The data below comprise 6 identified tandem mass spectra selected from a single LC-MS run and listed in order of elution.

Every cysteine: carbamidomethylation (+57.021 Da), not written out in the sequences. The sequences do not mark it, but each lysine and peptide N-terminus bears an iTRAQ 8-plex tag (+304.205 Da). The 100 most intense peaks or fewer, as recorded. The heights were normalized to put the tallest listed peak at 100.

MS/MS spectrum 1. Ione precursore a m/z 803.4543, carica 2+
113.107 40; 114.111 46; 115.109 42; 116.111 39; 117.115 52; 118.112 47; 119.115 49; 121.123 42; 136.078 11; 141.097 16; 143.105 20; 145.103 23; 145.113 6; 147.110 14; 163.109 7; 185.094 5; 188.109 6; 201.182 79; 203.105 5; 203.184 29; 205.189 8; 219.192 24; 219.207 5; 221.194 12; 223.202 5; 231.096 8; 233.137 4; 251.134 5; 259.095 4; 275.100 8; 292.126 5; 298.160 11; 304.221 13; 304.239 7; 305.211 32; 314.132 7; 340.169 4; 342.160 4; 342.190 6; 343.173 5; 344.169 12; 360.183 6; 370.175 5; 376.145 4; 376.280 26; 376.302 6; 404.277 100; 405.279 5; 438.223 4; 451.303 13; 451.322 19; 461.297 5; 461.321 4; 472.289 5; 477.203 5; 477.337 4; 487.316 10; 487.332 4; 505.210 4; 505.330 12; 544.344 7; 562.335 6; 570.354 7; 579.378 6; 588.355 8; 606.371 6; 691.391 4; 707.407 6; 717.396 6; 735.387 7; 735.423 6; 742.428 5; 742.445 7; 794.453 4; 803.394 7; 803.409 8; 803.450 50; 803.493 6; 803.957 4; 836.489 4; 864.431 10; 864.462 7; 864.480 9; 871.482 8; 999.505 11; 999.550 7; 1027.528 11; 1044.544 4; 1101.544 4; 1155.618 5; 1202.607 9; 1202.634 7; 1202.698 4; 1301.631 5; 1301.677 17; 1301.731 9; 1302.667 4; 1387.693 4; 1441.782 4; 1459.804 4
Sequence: VTTEEYQK [secure, 99%]
Precursor mass error: +4.3 ppm; Matched intensity: 51%; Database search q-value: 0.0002; Precursor neutral mass: 1604.894 Da
Ions assigned:
113.107: tag reporter
114.111: tag reporter
115.109: tag reporter
116.111: tag reporter
117.115: tag reporter
118.112: tag reporter
119.115: tag reporter
136.078: imm. Y
305.211: tag ion
376.280: a1
404.277: b1
405.279: b1 iso1
451.322: y1
477.337: a2
487.316: b2-H2O
505.330: b2
579.378: y2
588.355: b3-H2O
606.371: b3
717.396: b4-H2O
735.423: b4
742.445: y3
794.453: precursor-H2O^2
803.450: precursor^2
803.957: precursor^2 iso1
864.462: b5
871.482: y4
1027.528: b6
1202.634: y7

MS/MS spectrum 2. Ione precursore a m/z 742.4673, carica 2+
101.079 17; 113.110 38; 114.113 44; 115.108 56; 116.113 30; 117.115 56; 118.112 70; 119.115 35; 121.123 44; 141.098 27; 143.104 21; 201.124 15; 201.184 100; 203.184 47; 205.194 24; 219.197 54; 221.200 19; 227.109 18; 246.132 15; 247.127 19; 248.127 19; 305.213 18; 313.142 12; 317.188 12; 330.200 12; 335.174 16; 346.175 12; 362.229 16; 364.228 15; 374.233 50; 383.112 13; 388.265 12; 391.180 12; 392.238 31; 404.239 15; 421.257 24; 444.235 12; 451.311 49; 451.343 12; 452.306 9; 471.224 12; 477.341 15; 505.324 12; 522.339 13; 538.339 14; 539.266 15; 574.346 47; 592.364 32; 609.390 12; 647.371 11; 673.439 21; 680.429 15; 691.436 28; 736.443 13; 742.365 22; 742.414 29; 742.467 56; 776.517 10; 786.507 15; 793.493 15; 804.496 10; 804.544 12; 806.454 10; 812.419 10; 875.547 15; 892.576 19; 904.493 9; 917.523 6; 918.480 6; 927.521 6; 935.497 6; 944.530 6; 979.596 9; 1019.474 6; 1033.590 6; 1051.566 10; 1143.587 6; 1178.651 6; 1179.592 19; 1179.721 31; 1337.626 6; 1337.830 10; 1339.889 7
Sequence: SLSVIASAK [secure, 99%]
Precursor mass error: -2.1 ppm; Matched intensity: 45%; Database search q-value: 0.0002; Precursor neutral mass: 1482.920 Da
Ions assigned:
113.110: tag reporter
114.113: tag reporter
115.108: tag reporter
116.113: tag reporter
117.115: tag reporter
118.112: tag reporter
119.115: tag reporter
121.123: tag reporter
305.213: tag ion
392.238: b1
451.311: y1
477.341: a2
505.324: b2
538.339: y8-NH3^2
574.346: b3-H2O
592.364: b3
609.390: y3
680.429: y4
691.436: b4
742.467: precursor^2
776.517: a5
786.507: b5-H2O
793.493: y5
804.496: b5
875.547: b6
892.576: y6
979.596: y7

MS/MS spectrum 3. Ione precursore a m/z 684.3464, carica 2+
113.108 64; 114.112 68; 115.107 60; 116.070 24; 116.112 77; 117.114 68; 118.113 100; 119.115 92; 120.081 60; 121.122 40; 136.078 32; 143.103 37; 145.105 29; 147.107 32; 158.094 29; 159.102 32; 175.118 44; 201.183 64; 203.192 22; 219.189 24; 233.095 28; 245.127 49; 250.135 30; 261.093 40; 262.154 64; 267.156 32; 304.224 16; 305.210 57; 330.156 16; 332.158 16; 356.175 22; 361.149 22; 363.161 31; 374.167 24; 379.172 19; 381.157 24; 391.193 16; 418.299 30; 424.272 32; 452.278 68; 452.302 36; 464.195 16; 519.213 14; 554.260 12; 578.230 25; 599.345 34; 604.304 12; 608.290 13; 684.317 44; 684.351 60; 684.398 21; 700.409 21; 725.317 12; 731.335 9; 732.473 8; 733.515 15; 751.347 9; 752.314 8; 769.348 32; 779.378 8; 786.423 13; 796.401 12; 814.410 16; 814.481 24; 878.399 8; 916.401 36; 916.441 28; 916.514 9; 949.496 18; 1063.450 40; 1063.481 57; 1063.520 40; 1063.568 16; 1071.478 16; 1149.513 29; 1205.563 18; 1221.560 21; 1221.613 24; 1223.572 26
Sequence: FFTNYESR [secure, 99%]
Precursor mass error: -3.0 ppm; Matched intensity: 47%; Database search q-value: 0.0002; Precursor neutral mass: 1366.678 Da
Ions assigned:
113.108: tag reporter
114.112: tag reporter
115.107: tag reporter
116.112: tag reporter
117.114: tag reporter
118.113: tag reporter
119.115: tag reporter
121.122: tag reporter
136.078: imm. Y
158.094: y1-NH3
175.118: y1
245.127: y2-NH3
262.154: y2
305.210: tag ion
374.167: y3-NH3
391.193: y3
452.278: b1
554.260: y4
599.345: b2
684.351: precursor^2
700.409: b3
751.347: y6-H2O
752.314: y6-NH3
769.348: y6
916.401: y7

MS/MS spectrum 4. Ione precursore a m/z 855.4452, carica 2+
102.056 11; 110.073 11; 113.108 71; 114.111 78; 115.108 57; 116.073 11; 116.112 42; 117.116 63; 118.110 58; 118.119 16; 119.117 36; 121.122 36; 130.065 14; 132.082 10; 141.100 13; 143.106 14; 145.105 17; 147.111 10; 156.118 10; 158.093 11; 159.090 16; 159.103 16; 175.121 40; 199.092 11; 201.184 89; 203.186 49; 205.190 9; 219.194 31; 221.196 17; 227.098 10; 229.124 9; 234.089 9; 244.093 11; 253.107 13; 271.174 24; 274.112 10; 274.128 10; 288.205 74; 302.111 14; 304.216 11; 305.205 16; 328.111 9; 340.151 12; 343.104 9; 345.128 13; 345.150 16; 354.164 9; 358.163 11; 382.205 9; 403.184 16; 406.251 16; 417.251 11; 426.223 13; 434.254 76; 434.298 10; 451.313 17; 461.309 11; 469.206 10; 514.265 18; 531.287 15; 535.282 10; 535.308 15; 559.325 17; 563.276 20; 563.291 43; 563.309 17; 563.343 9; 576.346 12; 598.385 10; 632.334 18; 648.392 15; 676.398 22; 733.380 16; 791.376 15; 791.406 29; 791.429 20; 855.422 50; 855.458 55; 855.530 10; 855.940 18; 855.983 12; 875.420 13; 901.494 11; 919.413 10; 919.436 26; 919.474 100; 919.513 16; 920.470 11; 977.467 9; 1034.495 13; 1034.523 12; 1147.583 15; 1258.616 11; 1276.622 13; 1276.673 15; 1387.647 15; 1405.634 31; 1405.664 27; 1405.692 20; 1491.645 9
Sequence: EEIDWTTNELR [secure, 99%]
Precursor mass error: +10.7 ppm; Matched intensity: 51%; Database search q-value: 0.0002; Precursor neutral mass: 1708.876 Da
Ions assigned:
102.056: imm. E
113.108: tag reporter
114.111: tag reporter
115.108: tag reporter
116.112: tag reporter
117.116: tag reporter
118.110: tag reporter
118.119: tag reporter
119.117: tag reporter
121.122: tag reporter
158.093: y1-NH3
159.090: imm. W
175.121: y1
271.174: y2-NH3
288.205: y2
340.151: int(EID-H2O)
358.163: int(EID)
417.251: y3
434.254: b1
514.265: y4-NH3
531.287: y4
535.308: a2
563.291: b2
632.334: y5
648.392: a3
733.380: y6
791.406: b4
919.474: y7
920.470: y7 iso1
1034.495: y8
1147.583: y9
1258.616: y10-H2O
1276.622: y10
1405.634: b9-NH3

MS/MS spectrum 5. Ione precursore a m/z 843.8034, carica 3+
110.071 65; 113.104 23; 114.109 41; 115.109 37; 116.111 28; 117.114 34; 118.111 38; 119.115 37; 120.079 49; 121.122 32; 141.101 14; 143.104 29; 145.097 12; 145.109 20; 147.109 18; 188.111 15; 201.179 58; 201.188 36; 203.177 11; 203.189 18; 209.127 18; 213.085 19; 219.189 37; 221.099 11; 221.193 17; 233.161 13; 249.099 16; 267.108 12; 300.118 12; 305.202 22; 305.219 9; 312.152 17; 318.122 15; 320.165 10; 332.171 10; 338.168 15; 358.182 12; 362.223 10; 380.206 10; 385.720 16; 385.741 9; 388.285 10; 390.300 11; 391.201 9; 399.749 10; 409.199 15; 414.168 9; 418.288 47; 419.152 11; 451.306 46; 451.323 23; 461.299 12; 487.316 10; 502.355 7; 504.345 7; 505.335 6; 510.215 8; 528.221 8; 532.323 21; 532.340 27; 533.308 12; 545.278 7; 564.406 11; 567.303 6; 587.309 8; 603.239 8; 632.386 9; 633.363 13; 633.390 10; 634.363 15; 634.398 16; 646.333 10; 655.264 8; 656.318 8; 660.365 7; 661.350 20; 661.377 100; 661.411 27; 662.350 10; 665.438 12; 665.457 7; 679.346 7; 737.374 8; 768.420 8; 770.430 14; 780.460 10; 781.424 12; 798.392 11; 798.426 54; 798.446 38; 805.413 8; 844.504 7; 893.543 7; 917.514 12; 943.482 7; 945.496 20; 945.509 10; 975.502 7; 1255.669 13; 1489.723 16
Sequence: LNEHFLNTTDFLDTIK [secure, 99%]
Precursor mass error: +5.8 ppm; Matched intensity: 37%; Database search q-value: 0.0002; Precursor neutral mass: 2528.388 Da
Ions assigned:
110.071: imm. H
113.104: tag reporter
114.109: tag reporter
115.109: tag reporter
116.111: tag reporter
117.114: tag reporter
118.111: tag reporter
119.115: tag reporter
121.122: tag reporter
390.300: a1
418.288: b1
451.323: y1
504.345: a2
528.221: int(NEHF)
532.340: b2
564.406: y2
633.390: a3
661.377: b3
665.457: y3
679.346: b9-NH3^2
781.424: b4-NH3
798.446: b4
917.514: a5
945.509: b5
1255.669: b8-H2O

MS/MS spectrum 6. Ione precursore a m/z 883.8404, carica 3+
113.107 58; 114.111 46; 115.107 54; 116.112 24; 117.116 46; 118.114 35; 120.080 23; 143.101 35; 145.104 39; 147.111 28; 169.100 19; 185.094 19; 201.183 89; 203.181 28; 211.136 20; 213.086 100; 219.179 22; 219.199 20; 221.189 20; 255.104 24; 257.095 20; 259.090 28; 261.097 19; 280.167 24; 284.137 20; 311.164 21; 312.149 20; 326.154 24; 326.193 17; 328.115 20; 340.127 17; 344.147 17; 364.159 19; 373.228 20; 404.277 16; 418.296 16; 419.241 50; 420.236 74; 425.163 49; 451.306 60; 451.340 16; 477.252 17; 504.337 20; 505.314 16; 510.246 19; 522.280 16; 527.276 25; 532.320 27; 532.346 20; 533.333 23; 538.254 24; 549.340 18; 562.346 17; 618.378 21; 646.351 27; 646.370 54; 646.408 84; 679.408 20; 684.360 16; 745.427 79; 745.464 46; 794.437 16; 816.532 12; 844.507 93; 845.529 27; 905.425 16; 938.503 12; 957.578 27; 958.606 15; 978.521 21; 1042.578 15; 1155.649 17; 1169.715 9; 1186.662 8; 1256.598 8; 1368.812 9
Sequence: NLNVVIPDPDILTFDLDK [probable, 90%]
Precursor mass error: +4.0 ppm; Matched intensity: 25%; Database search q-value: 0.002; Precursor neutral mass: 2648.499 Da
Ions assigned:
113.107: tag reporter
114.111: tag reporter
115.107: tag reporter
116.112: tag reporter
117.116: tag reporter
118.114: tag reporter
504.337: a2
532.346: b2
618.378: a3
646.370: b3
745.464: b4
844.507: b5
1042.578: y6
1155.649: y7

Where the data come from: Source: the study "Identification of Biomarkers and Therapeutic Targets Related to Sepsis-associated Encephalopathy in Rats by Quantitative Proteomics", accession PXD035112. Sampled organism(s): Rattus norvegicus. The study looks for brain proteins altered in sepsis-associated encephalopathy in a rat model. Rats got cecal ligation and puncture (CLP) or sham surgery, whole brains were taken 24 h later, and pooled brain lysates from both groups were compared by isobaric-labelled quantitative proteomics. The sample: strain: Sprague-Dawley; material: whole brain tissue; time: 24 h after surgery; mixed groups: cecal ligation and puncture sepsis and sham surgery. Digestion enzyme: trypsin. Instrument for these spectra: TripleTOF 5600.